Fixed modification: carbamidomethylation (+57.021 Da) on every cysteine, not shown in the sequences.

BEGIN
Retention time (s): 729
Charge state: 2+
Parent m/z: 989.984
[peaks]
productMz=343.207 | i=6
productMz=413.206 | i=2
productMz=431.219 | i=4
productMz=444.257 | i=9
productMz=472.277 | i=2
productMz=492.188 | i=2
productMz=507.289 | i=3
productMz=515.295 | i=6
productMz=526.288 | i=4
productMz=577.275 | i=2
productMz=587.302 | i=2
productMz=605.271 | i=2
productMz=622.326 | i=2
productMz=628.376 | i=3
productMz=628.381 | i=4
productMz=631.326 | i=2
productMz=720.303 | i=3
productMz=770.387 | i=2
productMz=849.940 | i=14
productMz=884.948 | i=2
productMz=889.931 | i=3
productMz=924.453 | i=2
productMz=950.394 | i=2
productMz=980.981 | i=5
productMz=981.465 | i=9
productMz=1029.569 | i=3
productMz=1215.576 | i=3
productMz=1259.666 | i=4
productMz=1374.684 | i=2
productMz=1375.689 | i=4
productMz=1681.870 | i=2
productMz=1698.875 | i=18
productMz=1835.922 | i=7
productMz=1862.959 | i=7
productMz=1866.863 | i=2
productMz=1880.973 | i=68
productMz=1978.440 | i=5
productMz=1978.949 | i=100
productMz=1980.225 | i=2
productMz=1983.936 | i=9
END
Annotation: 343.207 (y3+ +PAR); 444.257 (y4+ +T); 515.295 (y5+ +A); 628.376 (y6+ +L); 1029.569 (y10+); 1259.666 (y12+ +TE); 1374.684 (y13+ +D); 1698.875 (y16+ +PNL); 849.940 (y16++); 492.188 (b4+); 605.271 (b5+ +L); 720.303 (b6+ +D); 950.394 (b8+ +TE); 1681.870 (y16-NH3+); 507.289 (b5-H3PO4+); 622.326 (b6-H3PO4+); 577.275 (a5+); 980.981 (precursor-H2O++); 981.465 (precursor-NH3++); 1978.949 (precursor+)
Proposed peptide: IS[+79.9663]PNLDTESNSLLATPAR [0.99]
Molecular formula: C80H136N23O33P
Bond coverage: 9 of 17
Protein match: Protein SRL3 (SRL3, P36167)
Organism: Saccharomyces cerevisiae
Observed mass: 1977.953 Da
Termini: one end was not made by the enzyme

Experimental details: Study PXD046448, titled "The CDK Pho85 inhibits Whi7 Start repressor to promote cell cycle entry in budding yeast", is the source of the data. Organism: Saccharomyces cerevisiae. The sample: genotype: wild type. Proteins were cut into peptides with trypsin.